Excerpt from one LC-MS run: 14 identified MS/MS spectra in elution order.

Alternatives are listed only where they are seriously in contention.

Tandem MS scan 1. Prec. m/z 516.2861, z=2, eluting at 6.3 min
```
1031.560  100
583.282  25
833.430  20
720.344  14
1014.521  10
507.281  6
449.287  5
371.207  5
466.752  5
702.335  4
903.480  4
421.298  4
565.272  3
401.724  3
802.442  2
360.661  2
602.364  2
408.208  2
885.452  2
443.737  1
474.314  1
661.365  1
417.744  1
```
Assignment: VVLHPDHSK
Est. probability: 99%
Modifications: none
Molecular formula: C46H74N14O13
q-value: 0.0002
Fragment matches: 371.207 [y3] | 408.208 [y7-H2O^2] | 449.287 [b4] | 466.752 [y8^2] | 507.281 [prec-H2O^2] | 565.272 [y5-H2O] | 583.282 [y5] | 661.365 [b6] | 702.335 [y6-H2O] | 720.344 [y6] | 833.430 [y7] | 885.452 [b8] | 1031.560 [prec]

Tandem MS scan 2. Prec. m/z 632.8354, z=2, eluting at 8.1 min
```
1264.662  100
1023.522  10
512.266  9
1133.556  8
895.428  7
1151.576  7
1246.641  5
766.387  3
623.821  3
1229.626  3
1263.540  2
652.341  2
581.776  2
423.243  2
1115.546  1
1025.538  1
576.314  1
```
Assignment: IQKENTQTFR
Est. probability: 99%
Modifications: none
Molecular formula: C54H89N17O18
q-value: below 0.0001
Fragment matches: 512.266 [y8^2] | 652.341 [y5] | 766.387 [y6] | 895.428 [y7] | 1023.522 [y8] | 1151.576 [y9] | 1264.662 [prec]

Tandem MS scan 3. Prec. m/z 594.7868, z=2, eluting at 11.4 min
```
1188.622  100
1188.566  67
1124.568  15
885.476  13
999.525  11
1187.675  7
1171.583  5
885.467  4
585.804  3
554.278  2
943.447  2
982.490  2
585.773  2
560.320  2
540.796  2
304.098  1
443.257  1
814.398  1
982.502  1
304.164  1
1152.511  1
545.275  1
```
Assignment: (ac)-M(ox)NPDLQKER
Est. probability: 90%
Modifications: acetylation on the N-terminus and oxidation on M1
Molecular formula: C48H81N15O18S
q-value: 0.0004
Fragment matches: 304.098 [b2] | 304.164 [y2] | 560.320 [y4] | 885.476 [y7] | 982.490 [y8-NH3] | 999.525 [y8]

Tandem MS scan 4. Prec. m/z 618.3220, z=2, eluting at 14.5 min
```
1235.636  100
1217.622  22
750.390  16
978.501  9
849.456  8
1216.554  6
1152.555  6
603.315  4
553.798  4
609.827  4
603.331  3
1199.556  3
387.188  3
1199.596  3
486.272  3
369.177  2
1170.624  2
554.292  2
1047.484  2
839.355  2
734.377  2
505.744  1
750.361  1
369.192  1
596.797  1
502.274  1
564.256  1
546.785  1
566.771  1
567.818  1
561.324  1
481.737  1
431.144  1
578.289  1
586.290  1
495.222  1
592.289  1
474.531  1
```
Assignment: EKEVFTVNNR
Est. probability: 99%
Modifications: none
Molecular formula: C53H86N16O18
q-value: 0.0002
Fragment matches: 369.177 [b3-H2O] | 387.188 [b3] | 502.274 [y4] | 553.798 [y9^2] | 586.290 [y5-NH3] | 603.315 [y5] | 734.377 [b6] | 750.390 [y6] | 849.456 [y7] | 978.501 [y8] | 1235.636 [prec]

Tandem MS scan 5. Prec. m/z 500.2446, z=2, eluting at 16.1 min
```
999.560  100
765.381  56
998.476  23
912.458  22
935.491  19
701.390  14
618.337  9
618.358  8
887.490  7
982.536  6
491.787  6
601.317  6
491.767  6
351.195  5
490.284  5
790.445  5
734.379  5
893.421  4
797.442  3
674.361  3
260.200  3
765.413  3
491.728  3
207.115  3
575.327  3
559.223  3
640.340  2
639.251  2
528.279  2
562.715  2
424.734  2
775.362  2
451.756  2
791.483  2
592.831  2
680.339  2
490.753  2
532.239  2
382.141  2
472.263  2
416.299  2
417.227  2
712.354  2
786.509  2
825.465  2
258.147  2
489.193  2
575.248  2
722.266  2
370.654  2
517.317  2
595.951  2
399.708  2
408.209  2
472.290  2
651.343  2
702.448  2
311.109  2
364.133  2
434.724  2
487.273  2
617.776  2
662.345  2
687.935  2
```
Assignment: SFM(ox)QETLK
Est. probability: 99%
Modifications: oxidation on M3
Molecular formula: C43H70N10O15S
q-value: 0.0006
Fragment matches: 207.115 [a2] | 260.200 [y2] | 364.133 [b3-H2O] | 382.141 [b3] | 490.284 [y4] | 491.728 [prec-NH3^2] | 575.248 [b5-CH4SO] | 601.317 [y5-NH3] | 618.337 [y5] | 639.251 [b5] | 765.381 [y6] | 912.458 [y7]

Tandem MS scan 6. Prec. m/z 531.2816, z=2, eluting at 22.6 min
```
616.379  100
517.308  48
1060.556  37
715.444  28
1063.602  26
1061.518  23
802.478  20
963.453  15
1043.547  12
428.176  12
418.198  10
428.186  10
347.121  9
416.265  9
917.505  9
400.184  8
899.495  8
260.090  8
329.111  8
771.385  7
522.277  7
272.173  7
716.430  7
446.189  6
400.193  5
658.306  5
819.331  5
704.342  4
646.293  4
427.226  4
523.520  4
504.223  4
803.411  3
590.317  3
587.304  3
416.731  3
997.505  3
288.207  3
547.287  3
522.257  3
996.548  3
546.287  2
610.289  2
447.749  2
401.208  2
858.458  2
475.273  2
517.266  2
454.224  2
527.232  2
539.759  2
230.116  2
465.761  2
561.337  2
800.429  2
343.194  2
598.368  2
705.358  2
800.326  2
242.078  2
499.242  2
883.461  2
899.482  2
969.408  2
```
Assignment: SGDSVVTQLR
Est. probability: 99%
Modifications: none
Molecular formula: C43H76N14O17
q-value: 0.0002
Fragment matches: 230.116 [internal-TQ] | 242.078 [b3-H2O] | 260.090 [b3] | 288.207 [y2] | 329.111 [b4-H2O] | 347.121 [b4] | 416.265 [y3] | 428.176 [b5-H2O] | 446.189 [b5] | 517.308 [y4] | 522.277 [prec-H2O^2] | 598.368 [y5-H2O] | 616.379 [y5] | 646.293 [b7] | 715.444 [y6] | 802.478 [y7] | 899.495 [y8-H2O] | 917.505 [y8]

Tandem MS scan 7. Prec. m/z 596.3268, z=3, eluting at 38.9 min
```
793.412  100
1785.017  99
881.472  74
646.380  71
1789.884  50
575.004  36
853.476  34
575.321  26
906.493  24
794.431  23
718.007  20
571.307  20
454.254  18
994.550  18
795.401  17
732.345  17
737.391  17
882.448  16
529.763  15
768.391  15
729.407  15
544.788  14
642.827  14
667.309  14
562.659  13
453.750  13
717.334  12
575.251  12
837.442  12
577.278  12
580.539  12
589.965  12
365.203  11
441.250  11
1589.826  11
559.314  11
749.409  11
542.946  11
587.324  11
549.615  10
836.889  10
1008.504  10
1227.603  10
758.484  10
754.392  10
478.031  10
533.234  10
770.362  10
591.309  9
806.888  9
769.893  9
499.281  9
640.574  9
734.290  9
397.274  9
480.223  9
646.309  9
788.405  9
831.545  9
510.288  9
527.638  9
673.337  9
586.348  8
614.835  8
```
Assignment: LKGGEEGPILM(ox)AETVVK
Est. probability: 90%
Modifications: oxidation on M11
Molecular formula: C78H135N19O26S
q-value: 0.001
Fragment matches: 453.750 [y8^2] | 510.288 [y9^2] | 571.307 [b11^2] | 587.324 [y11^2] | 646.380 [y6] | 768.391 [b8] | 793.412 [y7] | 837.442 [y16^2] | 853.476 [a9] | 881.472 [b9] | 906.493 [y8] | 994.550 [b10]

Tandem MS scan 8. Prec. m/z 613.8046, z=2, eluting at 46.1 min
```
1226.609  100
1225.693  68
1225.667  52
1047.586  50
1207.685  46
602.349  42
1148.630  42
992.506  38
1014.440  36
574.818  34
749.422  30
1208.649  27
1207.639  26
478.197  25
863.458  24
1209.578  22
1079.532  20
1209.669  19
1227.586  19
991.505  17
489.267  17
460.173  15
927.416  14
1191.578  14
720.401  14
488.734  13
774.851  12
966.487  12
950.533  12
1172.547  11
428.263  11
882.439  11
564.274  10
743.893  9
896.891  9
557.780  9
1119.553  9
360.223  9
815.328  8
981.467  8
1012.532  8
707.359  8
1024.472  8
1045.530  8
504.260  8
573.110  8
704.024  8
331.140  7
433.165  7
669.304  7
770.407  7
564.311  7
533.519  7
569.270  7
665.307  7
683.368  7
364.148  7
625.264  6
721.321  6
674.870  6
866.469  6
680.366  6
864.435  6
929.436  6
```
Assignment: FSESLGSLSSGR
Est. probability: 90%
Modifications: none
Molecular formula: C51H83N15O20
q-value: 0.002
Fragment matches: 364.148 [b3] | 433.165 [b4-H2O] | 564.274 [b5] | 863.458 [y9] | 992.506 [y10] | 1079.532 [y11] | 1226.609 [prec]

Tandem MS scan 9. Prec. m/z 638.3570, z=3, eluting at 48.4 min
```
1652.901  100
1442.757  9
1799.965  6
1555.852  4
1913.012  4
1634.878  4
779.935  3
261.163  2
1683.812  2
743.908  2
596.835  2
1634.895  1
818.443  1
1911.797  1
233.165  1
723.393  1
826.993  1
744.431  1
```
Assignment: IFELVDSSPRQGIIPNK
Est. probability: 85%
Alternatives: another sequence or form 15%
Modifications: none
Molecular formula: C86H141N23O26
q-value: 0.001
Fragment matches: 233.165 [a2] | 261.163 [b2] | 818.443 [b15-NH3^2] | 1442.757 [b13] | 1555.852 [b14] | 1634.878 [y15-H2O] | 1634.895 [b15-H2O] | 1652.901 [b15] | 1799.965 [y16]

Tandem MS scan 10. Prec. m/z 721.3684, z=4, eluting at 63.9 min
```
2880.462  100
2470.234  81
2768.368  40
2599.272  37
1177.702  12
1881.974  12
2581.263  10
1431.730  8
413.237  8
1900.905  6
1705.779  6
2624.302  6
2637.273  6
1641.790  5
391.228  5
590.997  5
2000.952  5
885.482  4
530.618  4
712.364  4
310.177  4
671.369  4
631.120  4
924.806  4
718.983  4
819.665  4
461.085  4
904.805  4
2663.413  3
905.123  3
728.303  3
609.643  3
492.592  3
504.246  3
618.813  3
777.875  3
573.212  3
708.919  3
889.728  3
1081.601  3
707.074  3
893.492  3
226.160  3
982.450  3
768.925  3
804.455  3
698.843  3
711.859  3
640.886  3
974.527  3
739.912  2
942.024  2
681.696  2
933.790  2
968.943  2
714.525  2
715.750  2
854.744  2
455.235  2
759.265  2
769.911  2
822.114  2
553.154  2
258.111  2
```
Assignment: LGIEPSTDHYYQVSDIRDALVTVYK
Est. probability: 90%
Modifications: none
Molecular formula: C130H200N32O42
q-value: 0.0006
Fragment matches: 310.177 [y2] | 413.237 [b4] | 739.912 [y13^2] | 885.482 [y15^2] | 904.805 [y23^3] | 1177.702 [y10] | 1705.779 [b15] | 2470.234 [y21] | 2581.263 [y22-H2O] | 2599.272 [y22]

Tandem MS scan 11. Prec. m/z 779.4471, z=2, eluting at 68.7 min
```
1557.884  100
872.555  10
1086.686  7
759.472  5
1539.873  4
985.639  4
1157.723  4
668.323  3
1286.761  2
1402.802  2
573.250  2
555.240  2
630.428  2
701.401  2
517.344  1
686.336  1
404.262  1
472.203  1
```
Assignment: GVDEATIIEILTKR
Est. probability: 99%
Modifications: none
Molecular formula: C68H120N18O23
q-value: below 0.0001
Fragment matches: 404.262 [y3] | 472.203 [b5] | 517.344 [y4] | 555.240 [b6-H2O] | 573.250 [b6] | 630.428 [y5] | 668.323 [b7-H2O] | 686.336 [b7] | 701.401 [y12^2] | 759.472 [y6] | 872.555 [y7] | 985.639 [y8] | 1086.686 [y9] | 1157.723 [y10] | 1286.761 [y11] | 1557.884 [prec]

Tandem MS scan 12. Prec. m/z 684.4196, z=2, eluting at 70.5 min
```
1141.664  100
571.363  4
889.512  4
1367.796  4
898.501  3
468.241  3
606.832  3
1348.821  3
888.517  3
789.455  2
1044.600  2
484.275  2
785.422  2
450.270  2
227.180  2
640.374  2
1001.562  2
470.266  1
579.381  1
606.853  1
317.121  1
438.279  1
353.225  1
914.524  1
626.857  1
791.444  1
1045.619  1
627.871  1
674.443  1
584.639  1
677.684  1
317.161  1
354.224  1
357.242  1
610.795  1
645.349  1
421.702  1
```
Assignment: IIPGVVDGIFLPK
Est. probability: 90%
Modifications: none
Molecular formula: C67H110N14O16
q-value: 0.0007
Fragment matches: 357.242 [y3] | 468.241 [internal-PGVVD] | 579.381 [b6] | 627.871 [y12^2] | 789.455 [y7] | 888.517 [y8] | 1044.600 [y10] | 1141.664 [y11]

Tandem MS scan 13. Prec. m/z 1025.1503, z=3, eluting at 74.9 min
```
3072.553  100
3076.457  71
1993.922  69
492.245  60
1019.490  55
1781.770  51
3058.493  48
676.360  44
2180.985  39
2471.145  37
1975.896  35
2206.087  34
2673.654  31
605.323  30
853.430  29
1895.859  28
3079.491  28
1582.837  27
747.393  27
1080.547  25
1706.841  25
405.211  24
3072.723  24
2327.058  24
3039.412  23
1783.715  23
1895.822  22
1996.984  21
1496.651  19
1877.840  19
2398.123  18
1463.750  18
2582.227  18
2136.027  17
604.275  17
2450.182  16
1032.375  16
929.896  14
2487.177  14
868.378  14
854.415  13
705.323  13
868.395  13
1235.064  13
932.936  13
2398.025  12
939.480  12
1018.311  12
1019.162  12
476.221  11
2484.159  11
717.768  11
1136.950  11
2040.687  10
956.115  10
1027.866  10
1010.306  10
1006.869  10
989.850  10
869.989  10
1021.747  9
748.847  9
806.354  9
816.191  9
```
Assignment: M(ox)TGGLQTYASDQVQNNGLVDAFAALSSGNK
Est. probability: 90%
Modifications: oxidation on M1
Molecular formula: C129H205N37O48S
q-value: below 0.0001
Fragment matches: 405.211 [y4] | 476.221 [b5] | 492.245 [y5] | 604.275 [b6] | 605.323 [y6] | 676.360 [y7] | 705.323 [b7] | 747.393 [y8] | 853.430 [y17^2] | 868.395 [b8] | 1019.162 [prec-H2O^3] | 1019.490 [prec-NH3^3] | 1080.547 [y11] | 1463.750 [y15] | 1496.651 [b14] | 1781.770 [b17] | 1877.840 [b18-NH3] | 1975.896 [b19-H2O] | 1993.922 [b19] | 2206.087 [y22] | 2327.058 [b22] | 2398.123 [b23] | 2582.227 [b25]

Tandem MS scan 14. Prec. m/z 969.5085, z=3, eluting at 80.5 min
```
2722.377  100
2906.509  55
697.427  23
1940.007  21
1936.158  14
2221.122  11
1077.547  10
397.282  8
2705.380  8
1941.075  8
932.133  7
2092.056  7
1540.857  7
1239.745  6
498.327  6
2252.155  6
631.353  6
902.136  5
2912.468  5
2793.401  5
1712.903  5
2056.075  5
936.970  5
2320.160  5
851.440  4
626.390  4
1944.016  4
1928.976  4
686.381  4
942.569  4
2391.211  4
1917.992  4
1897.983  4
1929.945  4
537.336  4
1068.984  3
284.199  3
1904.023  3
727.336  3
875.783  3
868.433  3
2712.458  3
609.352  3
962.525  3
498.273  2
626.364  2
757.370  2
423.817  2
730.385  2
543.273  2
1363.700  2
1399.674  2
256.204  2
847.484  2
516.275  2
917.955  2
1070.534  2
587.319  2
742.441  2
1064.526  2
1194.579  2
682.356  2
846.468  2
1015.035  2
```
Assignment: IAPSFAVESIEDALKAADNIGYPVM(ox)IR
Est. probability: 90%
Modifications: oxidation on M25
Molecular formula: C130H208N32O41S
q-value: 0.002
Fragment matches: 498.273 [b5-H2O] | 516.275 [b5] | 587.319 [b6] | 631.353 [y5] | 686.381 [b7] | 851.440 [y7] | 2056.075 [b20] | 2092.056 [y19] | 2221.122 [y20] | 2320.160 [y21] | 2391.211 [y22] | 2705.380 [y25-NH3] | 2722.377 [y25] | 2793.401 [y26]

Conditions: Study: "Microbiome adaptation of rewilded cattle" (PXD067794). Sample: Bos taurus. The study examines the gut microbiome of a herd of rewilded cattle foraging on forest plants, grasses and seaweeds, using metagenomics, metaproteomics and plant DNA sequencing. Faecal samples from one collection period were analysed by metaproteomics to see which forages are digested and how microbial functions look. Microbial cells washed off faeces with tert-butanol/Tween buffer, bead-beaten in SDS lysis buffer, cleaned by SDS-PAGE, in-gel trypsin digestion; nano-LC-MS/MS on a timsTOF Pro. Experimental condition: material: feces; setting: rewilded free-ranging herd, forest and coastal foraging; extract: microbial cell protein, in-gel tryptic digest. For digestion, trypsin was used. The instrument in this experiment was timsTOF Pro.